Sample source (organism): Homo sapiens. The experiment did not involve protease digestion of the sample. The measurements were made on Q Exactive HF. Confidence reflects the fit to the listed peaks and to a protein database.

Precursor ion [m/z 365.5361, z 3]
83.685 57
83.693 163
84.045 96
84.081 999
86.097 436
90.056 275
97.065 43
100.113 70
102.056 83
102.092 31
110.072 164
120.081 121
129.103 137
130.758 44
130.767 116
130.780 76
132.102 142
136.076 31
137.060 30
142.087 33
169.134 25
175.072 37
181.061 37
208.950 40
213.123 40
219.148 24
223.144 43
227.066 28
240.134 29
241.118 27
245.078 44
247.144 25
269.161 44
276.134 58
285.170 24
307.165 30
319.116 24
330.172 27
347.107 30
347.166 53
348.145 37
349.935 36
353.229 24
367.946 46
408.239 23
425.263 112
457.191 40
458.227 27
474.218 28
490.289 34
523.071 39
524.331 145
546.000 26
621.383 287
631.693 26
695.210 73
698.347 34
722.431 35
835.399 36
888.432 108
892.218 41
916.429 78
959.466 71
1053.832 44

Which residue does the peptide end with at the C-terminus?
It is leucine or isoleucine (L/I).

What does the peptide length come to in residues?
Its length is 9 residues.

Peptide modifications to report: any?
No, there is none to report.

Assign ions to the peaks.
y1+ +L at 132.102 | y2+ +H at 269.161 | y3+ +R at 425.263 | y4+ +V at 524.331 | y5+ +P at 621.383 | y6+ +T at 722.431 | b4+ at 474.218 | y3-NH3+ at 408.239 | b2-H2O+ at 240.134 | b2-NH3+ at 241.118 | b4-NH3+ at 457.191 | PVR internal at 353.229 | PVRH internal at 490.289 | Imm-E-H2O at 84.045 | Imm-K-NH3 at 84.081 | Imm-L/I at 86.097 | Imm-E at 102.056 | Imm-H at 110.072

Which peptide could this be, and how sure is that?
KEDTPVRHL - very high

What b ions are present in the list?
b4.

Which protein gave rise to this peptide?
Transcription elongation factor A protein-like 8 (TCEAL8, Q8IYN2), residues 62 to 70.

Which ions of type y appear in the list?
y1, y2, y3, y4, y5 and y6.

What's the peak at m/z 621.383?
m/z 621.383 is identified as y5+, representing the last 5 residues (PVRHL), charge 1+.